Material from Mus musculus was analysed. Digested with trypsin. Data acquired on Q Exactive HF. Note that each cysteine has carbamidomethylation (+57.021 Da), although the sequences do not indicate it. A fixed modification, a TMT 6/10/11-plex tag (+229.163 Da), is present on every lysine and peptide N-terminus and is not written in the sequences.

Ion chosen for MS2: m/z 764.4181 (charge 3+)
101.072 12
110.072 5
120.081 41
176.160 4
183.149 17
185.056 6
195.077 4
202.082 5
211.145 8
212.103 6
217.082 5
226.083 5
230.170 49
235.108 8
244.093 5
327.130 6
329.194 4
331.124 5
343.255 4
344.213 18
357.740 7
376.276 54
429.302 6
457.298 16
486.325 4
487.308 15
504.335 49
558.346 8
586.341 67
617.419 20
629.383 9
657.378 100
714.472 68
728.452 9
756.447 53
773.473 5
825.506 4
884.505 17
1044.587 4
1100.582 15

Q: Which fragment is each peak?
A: 376.276 y1 +K, 504.335 y2 +Q, 617.419 y3 +L, 714.472 y4 +P, 357.740 y4 2+, 1044.587 y7 +SNE, 344.213 b1 +N, 457.298 b2 +L, 586.341 b3 +E, 657.378 b4 +A, 756.447 b5 +V, 884.505 b6 +Q, 1100.582 b8 +TD, 486.325 y2-H2O, 487.308 y2-NH3, 825.506 y5-H2O, 429.302 a2, 558.346 a3, 629.383 a4, 728.452 a5, 183.149 int. PL-CO, 202.082 int. SN, 211.145 int. PL, 217.082 int. TD, 226.083 int. NE-H2O, 235.108 int. FS, 244.093 int. NE, 331.124 int. SNE, 101.072 immonium Q, 120.081 immonium F, 230.170 whole tag

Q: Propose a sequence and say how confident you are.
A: NLEAVQTDFSNEPLQK - 0.99

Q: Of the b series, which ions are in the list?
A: b1, b2, b3, b4, b5, b6 and b8.

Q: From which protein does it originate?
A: Guanine nucleotide-exchange factor SEC12 (Preb, Q9WUQ2), residues 143 to 158.